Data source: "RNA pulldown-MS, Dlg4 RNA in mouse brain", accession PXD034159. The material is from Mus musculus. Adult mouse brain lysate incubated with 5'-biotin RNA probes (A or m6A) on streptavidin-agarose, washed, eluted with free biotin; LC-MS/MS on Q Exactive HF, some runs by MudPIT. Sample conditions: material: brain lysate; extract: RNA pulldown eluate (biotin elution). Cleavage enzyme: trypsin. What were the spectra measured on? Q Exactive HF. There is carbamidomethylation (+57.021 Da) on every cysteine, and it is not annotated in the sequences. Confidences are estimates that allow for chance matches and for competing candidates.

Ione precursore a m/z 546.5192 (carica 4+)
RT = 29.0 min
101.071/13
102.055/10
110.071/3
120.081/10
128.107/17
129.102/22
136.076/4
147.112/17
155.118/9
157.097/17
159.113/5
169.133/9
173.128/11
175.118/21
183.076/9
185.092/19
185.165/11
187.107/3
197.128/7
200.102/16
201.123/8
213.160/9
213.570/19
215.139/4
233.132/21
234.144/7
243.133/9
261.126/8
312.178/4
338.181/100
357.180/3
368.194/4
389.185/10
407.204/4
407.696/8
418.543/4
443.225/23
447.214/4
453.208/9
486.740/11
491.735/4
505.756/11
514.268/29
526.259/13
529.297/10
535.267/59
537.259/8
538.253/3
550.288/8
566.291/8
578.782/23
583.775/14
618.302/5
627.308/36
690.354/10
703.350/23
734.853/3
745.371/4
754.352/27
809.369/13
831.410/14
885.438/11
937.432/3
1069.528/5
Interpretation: AQSVSLEGSAPSPSPTHTHHR (very high, 99%)
Mods: none; Calculated mass: 2182.0515 Da; From protein: RAS guanyl-releasing protein 2 (Rasgrp2, Q9QUG9); Protein positions: 552-572; Protein's organism: Mus musculus; Precursor neutral mass: 2182.048 Da
What each peak is:
101.071/13 <imm Q>
102.055/10 <imm E>
110.071/3 <imm H>
120.081/10 <n/a>
128.107/17 <n/a>
129.102/22 <n/a>
136.076/4 <n/a>
147.112/17 <n/a>
155.118/9 <n/a>
157.097/17 <n/a>
159.113/5 <n/a>
169.133/9 <n/a>
173.128/11 <n/a>
175.118/21 <y1>
183.076/9 <b2-NH3>
185.092/19 <n/a>
185.165/11 <n/a>
187.107/3 <n/a>
197.128/7 <n/a>
200.102/16 <b2>
201.123/8 <n/a>
213.160/9 <n/a>
213.570/19 <n/a>
215.139/4 <n/a>
233.132/21 <n/a>
234.144/7 <n/a>
243.133/9 <n/a>
261.126/8 <n/a>
312.178/4 <y2>
338.181/100 <n/a>
357.180/3 <y9+++>
368.194/4 <b4-H2O>
389.185/10 <n/a>
407.204/4 <n/a>
407.696/8 <n/a>
418.543/4 <y11+++>
443.225/23 <y7++>
447.214/4 <n/a>
453.208/9 <n/a>
486.740/11 <y8++>
491.735/4 <n/a>
505.756/11 <n/a>
514.268/29 <n/a>
526.259/13 <y9-H2O++>
529.297/10 <n/a>
535.267/59 <y9++>
537.259/8 <n/a>
538.253/3 <n/a>
550.288/8 <y4>
566.291/8 <n/a>
578.782/23 <y10++>
583.775/14 <n/a>
618.302/5 <y11-H2O++>
627.308/36 <y11++>
690.354/10 <n/a>
703.350/23 <n/a>
734.853/3 <y14++>
745.371/4 <n/a>
754.352/27 <n/a>
809.369/13 <n/a>
831.410/14 <n/a>
885.438/11 <y7>
937.432/3 <n/a>
1069.528/5 <y9>